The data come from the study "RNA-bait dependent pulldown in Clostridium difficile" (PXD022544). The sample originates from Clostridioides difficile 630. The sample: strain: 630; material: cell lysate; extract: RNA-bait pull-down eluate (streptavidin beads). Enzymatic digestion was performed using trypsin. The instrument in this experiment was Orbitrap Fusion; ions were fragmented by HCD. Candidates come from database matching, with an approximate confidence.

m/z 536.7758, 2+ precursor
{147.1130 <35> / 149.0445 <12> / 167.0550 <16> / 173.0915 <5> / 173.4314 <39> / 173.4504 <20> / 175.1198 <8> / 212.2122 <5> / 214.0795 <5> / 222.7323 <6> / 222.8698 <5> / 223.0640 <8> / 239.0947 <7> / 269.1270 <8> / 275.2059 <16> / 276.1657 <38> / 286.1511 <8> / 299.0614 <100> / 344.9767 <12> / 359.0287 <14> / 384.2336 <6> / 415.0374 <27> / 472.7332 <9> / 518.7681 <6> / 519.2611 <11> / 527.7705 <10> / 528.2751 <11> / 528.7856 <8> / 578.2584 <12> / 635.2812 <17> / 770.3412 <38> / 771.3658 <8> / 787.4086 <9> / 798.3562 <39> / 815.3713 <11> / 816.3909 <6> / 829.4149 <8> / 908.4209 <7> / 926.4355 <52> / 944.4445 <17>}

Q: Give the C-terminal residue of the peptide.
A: Lysine (K).

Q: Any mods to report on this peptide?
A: Nope.

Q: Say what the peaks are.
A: 926.4355 = b7 | 798.3562 = b6 | 147.1130 = y1 | 635.2812 = b5 | 275.2059 = y2 | 578.2584 = b4 | 528.2751 = precursor-H2O^2+i | 527.7705 = precursor-H2O^2 | 787.4086 = y6 | 286.1511 = b2 | 269.1270 = b2-NH3 | 908.4209 = b7-H2O

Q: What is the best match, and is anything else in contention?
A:
1. ERYEGYKK, 0.95

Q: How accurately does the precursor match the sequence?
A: The theoretical m/z is 536.7747, which gives an error of +2.0 ppm.

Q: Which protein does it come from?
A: Pyruvate:ferredoxin oxidoreductase (pfo, Q183B6), residues 1169 to 1176.

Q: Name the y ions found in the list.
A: y1, y2 and y6.